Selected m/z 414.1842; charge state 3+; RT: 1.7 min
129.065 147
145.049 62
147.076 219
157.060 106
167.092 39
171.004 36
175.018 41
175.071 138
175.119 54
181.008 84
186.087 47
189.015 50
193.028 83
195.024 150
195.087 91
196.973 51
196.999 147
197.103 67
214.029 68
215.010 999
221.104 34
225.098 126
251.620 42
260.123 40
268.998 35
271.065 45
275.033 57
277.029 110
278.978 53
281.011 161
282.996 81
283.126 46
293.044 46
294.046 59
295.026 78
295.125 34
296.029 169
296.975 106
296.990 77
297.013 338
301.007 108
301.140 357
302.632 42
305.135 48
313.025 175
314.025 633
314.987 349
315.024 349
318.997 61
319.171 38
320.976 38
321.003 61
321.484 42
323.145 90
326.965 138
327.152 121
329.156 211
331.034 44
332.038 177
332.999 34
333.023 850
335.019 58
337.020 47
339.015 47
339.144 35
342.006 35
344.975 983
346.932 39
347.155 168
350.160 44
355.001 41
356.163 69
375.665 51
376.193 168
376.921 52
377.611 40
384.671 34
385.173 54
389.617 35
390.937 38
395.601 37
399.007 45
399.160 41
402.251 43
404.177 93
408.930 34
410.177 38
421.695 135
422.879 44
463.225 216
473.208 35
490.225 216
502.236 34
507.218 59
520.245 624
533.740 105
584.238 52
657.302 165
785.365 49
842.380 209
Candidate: SSSHGQHGSGSGR [99%]
Modifications: none
Formula: C46H73N21O20
Monoisotopic mass: 1239.5341 Da
Intensity explained: 25%
Bond coverage: 11 of 12
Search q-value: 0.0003
Termini: one end was not made by the enzyme
Order taken from the database: S11-G12
Peak annotations: 520.245 y6; 147.076 a2; 463.225 y5; 490.225 y10++; 329.156 y7++; 842.380 y9; 376.193 y4; 657.302 y7; 175.071 b2; 421.695 y9++; 327.152 y10+++; 157.060 b2-H2O; 533.740 y11++; 323.145 int(HGQ); 356.163 y11+++; 175.119 y1; 385.173 y12+++; 584.238 b6; 785.365 y8; 251.620 y6-H2O++; 399.160 b4; 319.171 y3; 410.177 int(SHGQ); 502.236 y6-H2O; 384.671 y8-NH3++

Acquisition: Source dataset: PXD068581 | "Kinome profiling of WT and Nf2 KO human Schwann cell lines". Organism of origin: Homo sapiens. Sample details: strain: hTERT ipn02.3 2lambda Schwann cell line; material: cultured Schwann cells; genotype: NF2 knockout; clone: NF2 knockout clone 3; medium: DMEM with 10% fetal bovine serum; extract: multiplexed kinase inhibitor bead (MIB) enrichment. Digested with trypsin. MS instrument: Q Exactive HF | fragmentation: HCD.